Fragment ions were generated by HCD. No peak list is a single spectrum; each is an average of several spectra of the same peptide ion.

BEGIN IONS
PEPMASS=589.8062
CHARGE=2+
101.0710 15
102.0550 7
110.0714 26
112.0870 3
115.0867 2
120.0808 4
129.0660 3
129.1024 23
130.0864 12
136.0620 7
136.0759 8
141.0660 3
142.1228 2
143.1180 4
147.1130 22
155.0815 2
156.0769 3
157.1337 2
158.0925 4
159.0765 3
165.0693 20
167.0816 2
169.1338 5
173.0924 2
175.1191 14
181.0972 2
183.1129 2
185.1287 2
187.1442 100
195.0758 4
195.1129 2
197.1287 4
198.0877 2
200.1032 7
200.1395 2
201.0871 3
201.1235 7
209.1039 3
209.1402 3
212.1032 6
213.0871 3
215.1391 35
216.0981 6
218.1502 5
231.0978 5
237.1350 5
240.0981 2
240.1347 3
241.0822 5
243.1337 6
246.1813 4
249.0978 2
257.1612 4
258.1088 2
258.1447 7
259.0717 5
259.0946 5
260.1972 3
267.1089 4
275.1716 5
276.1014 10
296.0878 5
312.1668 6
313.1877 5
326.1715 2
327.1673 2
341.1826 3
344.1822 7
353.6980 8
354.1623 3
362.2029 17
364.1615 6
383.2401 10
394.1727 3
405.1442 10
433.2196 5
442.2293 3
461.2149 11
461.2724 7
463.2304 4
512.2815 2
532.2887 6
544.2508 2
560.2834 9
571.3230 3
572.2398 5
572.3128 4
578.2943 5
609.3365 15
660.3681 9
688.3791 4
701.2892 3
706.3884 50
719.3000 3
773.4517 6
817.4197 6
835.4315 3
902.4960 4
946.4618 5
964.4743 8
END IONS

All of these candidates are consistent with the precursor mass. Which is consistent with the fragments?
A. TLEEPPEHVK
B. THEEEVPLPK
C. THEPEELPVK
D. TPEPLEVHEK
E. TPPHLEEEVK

Option A: TLEEPPEHVK.

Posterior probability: 99%
Peak labels: 102.0550 -> imm E; 110.0714 -> imm H; 129.1024 -> y1-H2O; 130.0864 -> y1-NH3; 147.1130 -> y1; 187.1442 -> a2; 195.1129 -> internal PP; 197.1287 -> b2-H2O; 209.1402 -> internal HV-CO; 215.1391 -> b2; 231.0978 -> internal EE-CO; 237.1350 -> internal HV; 241.0822 -> internal EE-H2O; 243.1337 -> internal LE; 246.1813 -> y2; 249.0978 -> internal EH-H2O; 259.0946 -> internal EE; 267.1089 -> internal EH; 326.1715 -> b3-H2O; 344.1822 -> b3; 353.6980 -> y6 2+; 364.1615 -> internal PEH; 383.2401 -> y3; 461.2149 -> internal PPEH; 463.2304 -> internal PEHV; 512.2815 -> y4; 560.2834 -> internal PPEHV; 609.3365 -> y5; 688.3791 -> y6-H2O; 706.3884 -> y6; 817.4197 -> y7-H2O; 835.4315 -> y7; 946.4618 -> y8-H2O; 964.4743 -> y8